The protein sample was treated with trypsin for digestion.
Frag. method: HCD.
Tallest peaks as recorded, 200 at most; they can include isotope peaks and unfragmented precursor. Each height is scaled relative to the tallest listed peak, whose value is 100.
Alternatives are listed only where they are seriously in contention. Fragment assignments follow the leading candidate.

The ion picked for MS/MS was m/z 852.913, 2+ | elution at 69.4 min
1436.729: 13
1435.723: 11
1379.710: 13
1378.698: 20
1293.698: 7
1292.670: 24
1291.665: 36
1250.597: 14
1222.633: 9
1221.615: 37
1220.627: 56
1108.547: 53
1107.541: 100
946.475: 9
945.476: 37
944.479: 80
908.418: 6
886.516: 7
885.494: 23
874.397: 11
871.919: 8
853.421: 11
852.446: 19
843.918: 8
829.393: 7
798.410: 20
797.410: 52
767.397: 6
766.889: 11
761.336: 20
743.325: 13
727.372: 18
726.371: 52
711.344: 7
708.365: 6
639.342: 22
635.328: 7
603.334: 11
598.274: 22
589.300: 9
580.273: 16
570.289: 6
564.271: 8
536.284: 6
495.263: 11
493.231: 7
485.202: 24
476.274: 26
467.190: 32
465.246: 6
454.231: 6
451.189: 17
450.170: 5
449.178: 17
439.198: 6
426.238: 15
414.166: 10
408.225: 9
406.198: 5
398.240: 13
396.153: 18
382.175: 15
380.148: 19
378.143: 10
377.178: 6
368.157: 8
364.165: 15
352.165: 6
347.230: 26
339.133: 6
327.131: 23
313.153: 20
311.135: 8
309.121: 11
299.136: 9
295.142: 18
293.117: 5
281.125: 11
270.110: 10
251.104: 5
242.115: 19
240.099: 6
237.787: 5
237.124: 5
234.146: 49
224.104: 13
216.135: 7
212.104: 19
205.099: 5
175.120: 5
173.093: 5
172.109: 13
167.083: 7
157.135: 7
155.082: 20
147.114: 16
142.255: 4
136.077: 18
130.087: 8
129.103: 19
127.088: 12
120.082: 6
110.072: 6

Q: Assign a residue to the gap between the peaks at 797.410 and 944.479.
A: The gap equals 147.069 and corresponds to phenylalanine (F), which has a residue mass of 147.068.

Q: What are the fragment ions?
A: 147.11 y1 +K, 234.15 y2 +S, 347.23 y3 +I, 476.27 y4 +E, 639.34 y5 +Y, 726.37 y6 +S, 797.41 y7 +A, 944.48 y8 +F, 1107.54 y9 +Y, 1220.63 y10 +L, 1291.67 y11 +A, 1378.70 y12 +S, 1435.72 y13 +G, 766.89 y14^2 +P, 270.11 b3 +DGP, 327.13 b4 +G, 414.17 b5 +S, 485.20 b6 +A, 908.42 b9 +LYF, 129.10 y1-H2O, 130.09 y1-NH3, 216.14 y2-H2O, 708.37 y6-H2O, 309.12 b4-H2O, 396.15 b5-H2O, 467.19 b6-H2O, 580.27 b7-H2O, 242.12 a3, 299.14 a4, 127.09 int(GP-CO), 155.08 int(GP), 212.10 int(GPG), 251.10 int(SY), 293.12 int(YE), 313.15 int(PGSA), 380.15 int(SYE), 382.18 int(YFA), 406.20 int(YEI), 426.24 int(PGSAL), 493.23 int(SYEI), 495.26 int(ALYF), 589.30 int(PGSALY), 120.08 immonium F, 136.08 immonium Y, 727.37 y6 M+1, 767.40 y14^2 M+1, 798.41 y7 M+1, 945.48 y8 M+1, 946.48 y8 M+2, 1108.55 y9 M+1, 1292.67 y11 M+1, 1379.71 y12 M+1, 1436.73 y13 M+1

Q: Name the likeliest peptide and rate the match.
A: DGPGSALYFASYEISK, probability 99%

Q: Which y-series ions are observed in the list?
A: y1, y2, y3, y4, y5, y6, y7, y8, y9, y10, y11, y12, y13 and y14.